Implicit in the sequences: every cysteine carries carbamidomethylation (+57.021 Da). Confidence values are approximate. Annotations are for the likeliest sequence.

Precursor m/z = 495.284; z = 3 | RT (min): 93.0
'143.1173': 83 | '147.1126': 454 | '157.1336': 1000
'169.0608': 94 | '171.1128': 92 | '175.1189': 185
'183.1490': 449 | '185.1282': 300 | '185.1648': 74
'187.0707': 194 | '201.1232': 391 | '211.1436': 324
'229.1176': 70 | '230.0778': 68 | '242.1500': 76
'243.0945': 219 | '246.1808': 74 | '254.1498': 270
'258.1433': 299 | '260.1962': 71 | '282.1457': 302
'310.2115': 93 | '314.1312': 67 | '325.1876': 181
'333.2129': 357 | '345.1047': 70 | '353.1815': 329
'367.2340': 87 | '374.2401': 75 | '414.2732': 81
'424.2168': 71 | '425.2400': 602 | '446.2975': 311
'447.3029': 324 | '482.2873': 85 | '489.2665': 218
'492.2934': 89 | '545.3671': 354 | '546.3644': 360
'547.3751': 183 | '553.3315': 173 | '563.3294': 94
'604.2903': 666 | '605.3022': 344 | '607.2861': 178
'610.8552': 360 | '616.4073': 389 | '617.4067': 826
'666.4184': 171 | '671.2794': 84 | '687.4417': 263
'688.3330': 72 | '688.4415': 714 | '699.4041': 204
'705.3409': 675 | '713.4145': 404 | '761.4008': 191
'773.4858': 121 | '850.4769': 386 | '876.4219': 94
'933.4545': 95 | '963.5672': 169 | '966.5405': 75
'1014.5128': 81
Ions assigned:
  147.1126 y1
  260.1962 y2
  374.2401 y3
  489.2665 y4
  604.2903 y5
  666.4184 b6
  705.3409 y6
  933.4545 y8
  1014.5128 y9-18
Peptide: IKPIVDLTDDNLK
Confidence in the match: very high
Modifications: none; Share of listed intensity explained: 16%; Bond coverage: 8 of 12; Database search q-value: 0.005
Probably co-isolated: EGLAAVISVK [z=2] - b2 187.0707, y2 246.1808, y3 333.2129, y4 446.2975, y5 545.3671, y7 687.4417

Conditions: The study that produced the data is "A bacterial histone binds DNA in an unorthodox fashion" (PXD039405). Recorded for this sample: organism: Bdellovibrio bacteriovorus; material: cells; extract: whole cell extract; method: Q Exactive, HCD, 120 min gradient. Enzymatic digestion was performed using trypsin. The fragments were produced by HCD.